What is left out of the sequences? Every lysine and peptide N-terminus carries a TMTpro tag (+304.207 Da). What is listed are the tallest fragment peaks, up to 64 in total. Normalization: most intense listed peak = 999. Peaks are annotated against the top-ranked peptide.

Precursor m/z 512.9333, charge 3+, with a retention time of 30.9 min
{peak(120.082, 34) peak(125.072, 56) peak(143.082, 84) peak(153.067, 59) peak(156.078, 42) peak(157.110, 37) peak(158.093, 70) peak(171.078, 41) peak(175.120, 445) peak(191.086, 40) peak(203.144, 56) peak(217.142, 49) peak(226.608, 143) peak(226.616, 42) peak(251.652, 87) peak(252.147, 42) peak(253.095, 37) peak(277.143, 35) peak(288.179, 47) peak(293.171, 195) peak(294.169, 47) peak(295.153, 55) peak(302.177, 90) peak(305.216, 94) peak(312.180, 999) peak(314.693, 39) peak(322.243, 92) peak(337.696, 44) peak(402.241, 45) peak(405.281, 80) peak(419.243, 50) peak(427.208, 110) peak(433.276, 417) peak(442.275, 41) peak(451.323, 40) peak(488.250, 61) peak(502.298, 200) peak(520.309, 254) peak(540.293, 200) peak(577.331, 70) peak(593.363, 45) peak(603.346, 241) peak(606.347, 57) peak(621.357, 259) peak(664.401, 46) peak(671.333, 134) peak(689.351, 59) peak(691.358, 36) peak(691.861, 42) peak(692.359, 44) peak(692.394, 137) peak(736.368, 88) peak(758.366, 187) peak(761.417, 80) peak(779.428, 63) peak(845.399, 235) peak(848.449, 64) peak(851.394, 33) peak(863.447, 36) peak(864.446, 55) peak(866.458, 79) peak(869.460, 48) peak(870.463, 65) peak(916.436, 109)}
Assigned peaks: 175.120 -> y1 +R; 312.180 -> y2 +H; 427.208 -> y3 +D; 540.293 -> y4 +L; 671.333 -> y5 +M; 758.366 -> y6 +S; 845.399 -> y7 +S; 916.436 -> y8 +A; 433.276 -> b1 +Q; 520.309 -> b2 +S; 621.357 -> b3 +T; 692.394 -> b4 +A; 779.428 -> b5 +S; 866.458 -> b6 +S; 157.110 -> y1-H2O; 158.093 -> y1-NH3; 294.169 -> y2-H2O; 295.153 -> y2-NH3; 502.298 -> b2-H2O; 603.346 -> b3-H2O; 761.417 -> b5-H2O; 848.449 -> b6-H2O; 405.281 -> a1; 593.363 -> a3; 664.401 -> a4; 253.095 -> int DH; 305.216 -> intact tag
Proposed peptide: QSTASSMLDHR
Probability correct: 99%
Mods: only the fixed ones
Theoretical neutral mass: 1535.7687 Da
Error: +6.1 ppm
Bonds covered: 10 of 10
Source protein: Amyloid-beta A4 precursor protein-binding family A member 2 (Apba2, P98084)
Species: Mus musculus
Precursor neutral mass: 1535.778 Da
Order not shown by the fragments: none

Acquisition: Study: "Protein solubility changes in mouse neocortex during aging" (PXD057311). The sample under study is from Mus musculus. Sample conditions: run type: fraction series; material: neocortex; fraction: basic pH fraction 54. Digestion protease: trypsin. The instrument in this experiment was Orbitrap Exploris 480; ions were fragmented by HCD.